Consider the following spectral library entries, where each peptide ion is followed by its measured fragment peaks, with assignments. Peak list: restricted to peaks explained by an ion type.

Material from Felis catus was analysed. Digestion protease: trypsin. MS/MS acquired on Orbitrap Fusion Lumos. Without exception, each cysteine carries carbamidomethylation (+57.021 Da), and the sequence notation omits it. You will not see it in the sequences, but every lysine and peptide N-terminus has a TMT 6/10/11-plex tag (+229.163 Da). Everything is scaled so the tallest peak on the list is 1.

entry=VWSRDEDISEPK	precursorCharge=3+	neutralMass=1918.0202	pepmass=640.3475
559.277 1.000 <b7²⁺>
473.328 0.733 <y2>
230.170 0.363 <intact tag>
802.485 0.341 <y5>
723.855 0.261 <b10²⁺>
689.401 0.251 <y4>
1100.516 0.202 <b7-NH3>
376.275 0.191 <y1>
634.344 0.179 <precursor-H2O³⁺>
795.899 0.152 <y11²⁺>
437.242 0.118 <b5²⁺>
1117.544 0.104 <b7>
1446.698 0.102 <b10>
329.239 0.101 <b1>
856.451 0.087 <b5-NH3>
1418.707 0.087 <a10>
501.764 0.085 <b6²⁺>
659.337 0.072 <b9²⁺>
237.168 0.070 <y2²⁺>
301.243 0.068 <a1>
602.356 0.067 <b3>
1046.552 0.059 <y7>
515.318 0.051 <b2>
917.512 0.049 <y6>
714.851 0.047 <b10-H2O²⁺>
650.333 0.038 <b9-H2O²⁺>
584.360 0.038 <y3-H2O>
741.425 0.036 <b4-NH3>
772.386 0.031 <b11²⁺>
1230.641 0.029 <b8>
Probability: 99%

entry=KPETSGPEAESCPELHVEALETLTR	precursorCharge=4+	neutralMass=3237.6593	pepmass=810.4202
1031.566 1.000 <y9>
932.498 0.956 <y8>
979.479 0.900 <b14²⁺>
742.900 0.772 <b10²⁺>
1168.617 0.695 <y10>
866.431 0.645 <b12²⁺>
642.861 0.599 <b8²⁺>
110.071 0.596 <immonium H>
230.169 0.525 <intact tag>
857.425 0.506 <b12-H2O²⁺>
786.413 0.389 <b11²⁺>
777.410 0.376 <b11-H2O²⁺>
587.427 0.309 <b1>
678.381 0.300 <b9²⁺>
584.816 0.292 <y10²⁺>
529.814 0.270 <b6²⁺>
736.698 0.244 <b16³⁺>
1507.809 0.183 <y13>
803.454 0.167 <y7>
175.119 0.149 <y1>
371.240 0.139 <y3-H2O>
387.132 0.134 <internal CPE>
227.102 0.133 <internal PE>
490.299 0.128 <y4>
Probability: 99%